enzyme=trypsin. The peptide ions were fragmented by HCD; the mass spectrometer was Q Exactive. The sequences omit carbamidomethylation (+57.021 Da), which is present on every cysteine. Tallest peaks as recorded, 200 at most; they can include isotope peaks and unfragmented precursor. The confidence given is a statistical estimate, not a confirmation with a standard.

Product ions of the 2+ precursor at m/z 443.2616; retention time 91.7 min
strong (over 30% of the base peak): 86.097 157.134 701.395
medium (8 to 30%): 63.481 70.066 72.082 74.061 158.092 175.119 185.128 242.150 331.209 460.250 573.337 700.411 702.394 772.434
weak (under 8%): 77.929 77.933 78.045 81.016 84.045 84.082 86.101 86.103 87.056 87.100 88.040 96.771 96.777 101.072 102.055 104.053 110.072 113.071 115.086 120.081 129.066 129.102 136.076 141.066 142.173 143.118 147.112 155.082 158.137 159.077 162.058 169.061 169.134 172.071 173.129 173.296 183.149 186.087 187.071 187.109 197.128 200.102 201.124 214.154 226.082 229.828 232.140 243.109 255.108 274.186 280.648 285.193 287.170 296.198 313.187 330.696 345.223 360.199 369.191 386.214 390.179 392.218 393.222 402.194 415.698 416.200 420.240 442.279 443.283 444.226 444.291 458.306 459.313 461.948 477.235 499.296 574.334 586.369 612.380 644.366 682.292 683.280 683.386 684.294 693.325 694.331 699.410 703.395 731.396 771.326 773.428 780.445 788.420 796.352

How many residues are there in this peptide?
A total of 8 residues.

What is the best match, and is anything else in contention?
LQAIEGVR (very strong, 99%)

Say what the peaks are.
* 72.082 = imm. V
* 84.045 = imm. E-H2O
* 86.097 = imm. L/I
* 101.072 = imm. Q
* 102.055 = imm. E
* 158.092 = y1-NH3
* 175.119 = y1
* 214.154 = a2
* 242.150 = b2
* 274.186 = y2
* 285.193 = a3
* 287.170 = y5 2+
* 313.187 = b3
* 331.209 = y3
* 460.250 = y4
* 573.337 = y5
* 644.366 = y6
* 772.434 = y7